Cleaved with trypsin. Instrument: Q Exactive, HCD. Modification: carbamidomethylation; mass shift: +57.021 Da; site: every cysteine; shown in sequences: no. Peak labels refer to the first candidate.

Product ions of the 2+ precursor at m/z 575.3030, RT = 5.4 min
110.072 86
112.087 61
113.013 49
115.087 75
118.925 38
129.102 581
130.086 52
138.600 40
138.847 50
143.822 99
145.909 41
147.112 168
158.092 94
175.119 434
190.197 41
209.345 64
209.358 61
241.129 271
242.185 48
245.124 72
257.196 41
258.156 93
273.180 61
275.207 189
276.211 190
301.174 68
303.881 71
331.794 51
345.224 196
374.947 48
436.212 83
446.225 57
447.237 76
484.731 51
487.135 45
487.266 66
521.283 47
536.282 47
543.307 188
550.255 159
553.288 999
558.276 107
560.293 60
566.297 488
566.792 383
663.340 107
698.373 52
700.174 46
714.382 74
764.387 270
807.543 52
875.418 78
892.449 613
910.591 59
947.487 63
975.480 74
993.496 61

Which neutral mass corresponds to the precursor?
1148.591 Da, the result of (m/z minus 1.00728) times 2.

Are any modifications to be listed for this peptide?
The answer is no.

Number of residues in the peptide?
The peptide has 10 residues.

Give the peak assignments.
m/z 175.119: y1
m/z 436.212: y4
m/z 550.255: y5
m/z 663.340: y6
m/z 764.387: y7
m/z 892.449: y8
m/z 258.156: b2
m/z 487.266: b4
m/z 714.382: b6
m/z 975.480: b9
m/z 158.092: y1-17
m/z 245.124: y2-17
m/z 875.418: y8-17
m/z 241.129: b2-17
m/z 947.487: a9
m/z 566.297: prec-18^2
m/z 566.792: prec-17^2
m/z 112.087: immonium R-17

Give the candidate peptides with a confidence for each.
TRQTLNSSSR (confident, 99%)